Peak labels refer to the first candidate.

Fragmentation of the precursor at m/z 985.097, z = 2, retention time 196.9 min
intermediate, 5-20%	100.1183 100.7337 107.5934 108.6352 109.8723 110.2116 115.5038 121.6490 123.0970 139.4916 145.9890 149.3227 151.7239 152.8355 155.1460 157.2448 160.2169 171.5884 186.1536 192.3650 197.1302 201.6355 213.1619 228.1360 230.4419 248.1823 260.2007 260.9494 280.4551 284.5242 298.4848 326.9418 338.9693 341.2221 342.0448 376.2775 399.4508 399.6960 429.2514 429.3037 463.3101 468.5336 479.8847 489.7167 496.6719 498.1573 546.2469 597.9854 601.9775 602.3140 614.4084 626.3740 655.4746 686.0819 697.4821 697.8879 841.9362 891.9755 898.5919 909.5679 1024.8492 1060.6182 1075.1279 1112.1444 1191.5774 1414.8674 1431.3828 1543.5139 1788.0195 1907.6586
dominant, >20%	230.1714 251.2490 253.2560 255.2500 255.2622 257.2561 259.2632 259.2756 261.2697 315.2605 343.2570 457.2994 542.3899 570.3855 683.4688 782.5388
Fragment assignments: 230.1714 = cleaved tag | 315.2605 = a1 | 341.2221 = internal-NLI | 343.2570 = b1 | 376.2775 = y1 | 429.3037 = a2 | 457.2994 = b2 | 463.3101 = y2 | 542.3899 = a3 | 570.3855 = b3 | 626.3740 = y3 | 655.4746 = a4 | 683.4688 = b4 | 782.5388 = b5 | 909.5679 = y6
Ranked matches:
1. [+229.1629]-LNLIVYDLGLYSK[+229.1629] [very high, 99%]
PTMs: a TMT 6/10/11-plex tag on the N-terminus and a TMT 6/10/11-plex tag on K13
Chemical formula: C88[13C]8H155N17[15N]2O24
Calculated monoisotopic mass: 1968.1701 Da
Share of listed intensity explained: 30%
Species: Mytilus galloprovincialis
Observed mass: 1968.179 Da

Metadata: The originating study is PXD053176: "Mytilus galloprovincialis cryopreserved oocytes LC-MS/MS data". The sample originates from Mytilus galloprovincialis. Experimental condition: material: oocytes; multiplexed conditions: seawater control, DMSO 1.5 M, ethylene glycol 1.5 M, each cryoprotectant with flash freezing or monitored slow freezing; fraction: 8. Protease for the digest: trypsin. The instrument was LTQ Orbitrap Elite.